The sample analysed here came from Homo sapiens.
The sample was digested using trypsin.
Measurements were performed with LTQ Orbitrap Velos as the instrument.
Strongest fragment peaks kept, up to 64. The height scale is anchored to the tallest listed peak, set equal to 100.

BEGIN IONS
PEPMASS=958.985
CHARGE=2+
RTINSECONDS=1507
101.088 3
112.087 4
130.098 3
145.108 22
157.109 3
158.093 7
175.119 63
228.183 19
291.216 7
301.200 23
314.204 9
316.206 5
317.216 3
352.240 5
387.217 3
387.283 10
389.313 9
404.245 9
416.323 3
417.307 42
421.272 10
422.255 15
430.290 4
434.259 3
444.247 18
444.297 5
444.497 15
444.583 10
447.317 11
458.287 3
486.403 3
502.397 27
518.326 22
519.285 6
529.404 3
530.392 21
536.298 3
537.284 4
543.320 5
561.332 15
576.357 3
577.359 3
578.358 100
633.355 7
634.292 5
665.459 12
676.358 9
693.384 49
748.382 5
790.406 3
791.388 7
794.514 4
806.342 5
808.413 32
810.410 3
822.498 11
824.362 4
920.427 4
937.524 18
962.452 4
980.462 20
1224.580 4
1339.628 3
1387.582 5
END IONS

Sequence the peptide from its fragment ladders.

A precursor at m/z 958.985 with charge 2+ means a neutral mass of 1915.955 Da.

The y ions, taken from the C-terminus, build up from water plus a proton (19.018):
y1 175.119: +156.101 = R
y2 447.317: +272.198 = K(+144.10)
y3 578.358: +131.041 = M
y4 693.384: +115.026 = D
y5 808.413: +115.029 = D
y7 980.462: +172.049 = perhaps D + G (order unknown)
y? 1387.582: +407.120 = a stretch that the mass alone does not identify
The whole peptide (MH+) lies 529.38 above the last y ion, matching perhaps K(+144.10) + L/I, after taking off the terminal +144.10 (order unknown)

b series, read from the N-terminus, starting from a proton (1.007):
b1 417.307: +416.300 = K(+144.10) with the terminal +144.10
b2 530.392: +113.085 = L/I
b4 822.498: +292.106 = perhaps E + Y (order unknown)
b5 937.524: +115.026 = D
b? 1339.628: +402.104 = a stretch that the mass alone does not identify
Subtract the last b ion from the whole peptide (MH+, less water): 559.32 = a stretch that the mass alone does not identify

Combined: (+144.10)-K(+144.10)L[292.106]D[172.049]DDMK(+144.10)R. These steps give only the mass of each gap. Leu and Ile weigh the same, so both are written L.

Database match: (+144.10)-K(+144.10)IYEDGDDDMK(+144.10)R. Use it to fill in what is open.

YE accounts for the 292.106 gap (calc. 292.106).
GD accounts for the 172.049 gap (calc. 172.048).
Total: 1915.967 Da calculated, 1915.955 Da from the precursor.

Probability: 0.99
What each peak is: 112.087 is imm. R-NH3, 145.108 is tag ion, 157.109 is y1-H2O, 158.093 is y1-NH3, 175.119 is y1, 389.313 is a1, 404.245 is internal MK(+144.10), 417.307 is b1, 430.290 is y2-NH3, 447.317 is y2, 502.397 is a2, 530.392 is b2, 561.332 is y3-NH3, 578.358 is y3, 634.292 is internal DDMK(+144.10), 665.459 is a3, 676.358 is y4-NH3, 693.384 is y4, 790.406 is y5-H2O, 791.388 is y5-NH3, 794.514 is a4, 808.413 is y5, 822.498 is b4, 937.524 is b5, 962.452 is y7-H2O, 980.462 is y7, 1339.628 is b9, 1387.582 is y10